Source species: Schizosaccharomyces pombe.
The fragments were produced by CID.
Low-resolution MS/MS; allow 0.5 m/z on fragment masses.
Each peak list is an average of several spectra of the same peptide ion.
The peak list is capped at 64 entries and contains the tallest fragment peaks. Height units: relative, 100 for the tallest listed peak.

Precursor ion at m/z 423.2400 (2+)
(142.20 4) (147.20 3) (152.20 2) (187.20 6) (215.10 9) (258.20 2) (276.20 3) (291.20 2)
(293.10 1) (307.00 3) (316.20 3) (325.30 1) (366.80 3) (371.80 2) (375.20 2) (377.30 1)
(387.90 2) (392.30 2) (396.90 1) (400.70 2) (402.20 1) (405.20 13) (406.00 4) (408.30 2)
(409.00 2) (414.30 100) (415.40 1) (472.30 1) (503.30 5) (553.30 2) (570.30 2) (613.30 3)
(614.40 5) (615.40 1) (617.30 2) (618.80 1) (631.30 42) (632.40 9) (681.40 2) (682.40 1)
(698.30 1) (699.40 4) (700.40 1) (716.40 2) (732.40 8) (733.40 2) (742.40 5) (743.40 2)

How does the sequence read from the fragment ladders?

The precursor ion at m/z 423.2400 carries charge 2+, so its neutral mass is 844.465 Da.

Stepping through the y ions from the C-terminus, beginning from water plus a proton (19.018):
y1 147.20: +128.18 = K/Q
y2 276.20: +129.00 = E
y4 503.30: +227.10 = a gap consistent with A + R, or K/Q + V, or L/I + N
y5 631.30: +128.00 = K/Q
y6 732.40: +101.10 = T
Taking the last y ion from MH+ leaves 113.07 = L/I

b ions: N-terminus first, starting mass one proton (1.007):
b2 215.10: +214.09 = a gap consistent with D + V, or L/I + T
b? 570.30: +355.20 = residues left unassigned
b? 699.40: +129.10 = E
End of the b ladder to MH+ - H2O: 128.06 = K/Q

What the steps support is LT(K/Q)[227.10 Da]E(K/Q); they leave the rest open. Read L as L or I.

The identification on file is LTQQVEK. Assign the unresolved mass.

Gap 227.10 -> QV (227.127)
Total: 844.465 Da calculated, 844.465 Da from the precursor.

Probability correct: 0.99
Fragment annotation: y1 = 147.20, a2 = 187.20, b2 = 215.10, y2 = 276.20, y5^2 = 316.20, y6^2 = 366.80, prec-18^2 = 414.30, y4 = 503.30, b5 = 570.30, y5-18 = 613.30, y5-17 = 614.40, y5-17+i = 615.40, y5 = 631.30, y5+i = 632.40, b6-18 = 681.40, b6 = 699.40, b6+i = 700.40, y6 = 732.40, y6+i = 733.40